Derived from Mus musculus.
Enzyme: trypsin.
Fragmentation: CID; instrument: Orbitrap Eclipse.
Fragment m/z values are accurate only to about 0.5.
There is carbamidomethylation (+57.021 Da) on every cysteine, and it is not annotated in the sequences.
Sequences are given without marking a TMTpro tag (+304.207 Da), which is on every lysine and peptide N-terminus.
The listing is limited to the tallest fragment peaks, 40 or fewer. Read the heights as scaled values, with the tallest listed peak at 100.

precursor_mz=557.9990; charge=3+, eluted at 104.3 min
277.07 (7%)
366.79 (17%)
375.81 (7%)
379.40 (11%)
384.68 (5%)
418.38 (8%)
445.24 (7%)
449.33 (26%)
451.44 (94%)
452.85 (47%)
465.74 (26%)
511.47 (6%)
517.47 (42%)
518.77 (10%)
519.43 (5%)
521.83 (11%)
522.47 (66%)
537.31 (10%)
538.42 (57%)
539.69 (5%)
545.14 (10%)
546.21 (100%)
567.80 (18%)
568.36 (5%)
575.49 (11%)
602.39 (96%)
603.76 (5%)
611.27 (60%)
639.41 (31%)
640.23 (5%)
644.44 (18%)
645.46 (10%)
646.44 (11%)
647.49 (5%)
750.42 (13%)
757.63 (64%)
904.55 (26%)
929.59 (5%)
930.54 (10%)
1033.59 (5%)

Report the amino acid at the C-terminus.
K = lysine.

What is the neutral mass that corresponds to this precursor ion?
1670.975 Da, i.e. (m/z − 1.00728) × 3.

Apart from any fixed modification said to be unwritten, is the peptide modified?
No, nothing to report.

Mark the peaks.
375.81: y4-H2O 2+
379.40: b4 2+
384.68: y4 2+
418.38: b1
449.33: y5-H2O 2+
451.44: y1
452.85: b5 2+
517.47: b6 2+
538.42: y2
567.80: b7 2+
602.39: b8-H2O 2+
611.27: b8 2+
639.41: y3
640.23: y3 iso1
644.44: b3
645.46: b3 iso1
757.63: b4
904.55: b5
1033.59: b6

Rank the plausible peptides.
LPELFETSK (99%)

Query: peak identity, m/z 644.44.
m/z 644.44 is identified as b3, representing the first 3 residues (LPE), charge 1+.

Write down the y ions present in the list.
y1, y2, y3 and y4.

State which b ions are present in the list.
b1, b3, b4, b5, b6, b7 and b8.

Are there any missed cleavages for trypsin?
No site was missed.